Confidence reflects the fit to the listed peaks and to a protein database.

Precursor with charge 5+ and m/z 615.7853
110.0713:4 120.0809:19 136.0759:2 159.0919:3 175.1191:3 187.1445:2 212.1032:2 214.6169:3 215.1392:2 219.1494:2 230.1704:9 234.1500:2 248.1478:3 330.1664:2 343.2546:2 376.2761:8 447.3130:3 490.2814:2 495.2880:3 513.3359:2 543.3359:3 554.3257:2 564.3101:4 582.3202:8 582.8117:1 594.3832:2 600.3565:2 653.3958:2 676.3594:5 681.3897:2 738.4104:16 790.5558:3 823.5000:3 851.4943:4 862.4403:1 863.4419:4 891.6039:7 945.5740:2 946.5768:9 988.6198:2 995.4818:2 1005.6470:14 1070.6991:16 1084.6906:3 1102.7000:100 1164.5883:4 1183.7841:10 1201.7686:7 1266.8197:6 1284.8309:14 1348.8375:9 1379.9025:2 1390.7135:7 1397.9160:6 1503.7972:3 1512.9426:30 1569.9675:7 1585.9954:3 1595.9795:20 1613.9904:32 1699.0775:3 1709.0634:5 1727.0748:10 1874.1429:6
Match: (+229.16)-LAEGLK(+229.16)LTLDTIFVPNTGK(+229.16)K(+229.16)
Confidence in the match: 99%
PTMs: a TMT 6/10/11-plex tag on the N-terminus, a TMT 6/10/11-plex tag on K6, a TMT 6/10/11-plex tag on K19 and a TMT 6/10/11-plex tag on K20; Calculated mass: 3073.8926 Da; Error: -0.8 ppm; Matched intensity: 77%; Source protein: Non-selective voltage-gated ion channel VDAC3 (VDAC3, Q9Y277); Position in protein: 91-110; Stretches of unproven order: A2-E3, L5-K6, G18-K19
Identified fragments: y1+ +K(+229.16) (376.2761), y3+ +GK(+229.16) (790.5558), y4+ +T (891.6039), y5+ +N (1005.6470), y6+ +P (1102.7000), y7+ +V (1201.7686), y8+ +F (1348.8375), y13++ (946.5768), b1+ +(+229.16)-L (343.2546), b3+ +AE (543.3359), b4+ +G (600.3565), b6+ +LK(+229.16) (1070.6991), b7+ +L (1183.7841), b8+ +T (1284.8309), b9+ +L (1397.9160), b10+ +D (1512.9426), b11+ +T (1613.9904), b12+ +I (1727.0748), b13+ +F (1874.1429), y5-NH3+ (988.6198), y6-H2O+ (1084.6906), b8-H2O+ (1266.8197), b9-H2O+ (1379.9025), b11-H2O+ (1595.9795), b12-H2O+ (1709.0634), a11+ (1585.9954), a12+ (1699.0775), int. LT-CO (187.1445), int. PN (212.1032), int. LT (215.1392), int. TLD (330.1664), imm. F (120.0809), tag ion (230.1704)

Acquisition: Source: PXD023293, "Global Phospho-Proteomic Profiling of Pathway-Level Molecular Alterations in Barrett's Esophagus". The material is from Homo sapiens. Sample details: material: esophageal biopsy; multiplexed: Barrett's esophagus, paired adjacent normal and non-Barrett's control biopsies. The peptides come from proteins digested with trypsin. Instrument used: Q Exactive HF-X. The peak lists were processed by MaxQuant, which moves fragments of known charge to their 1+ m/z.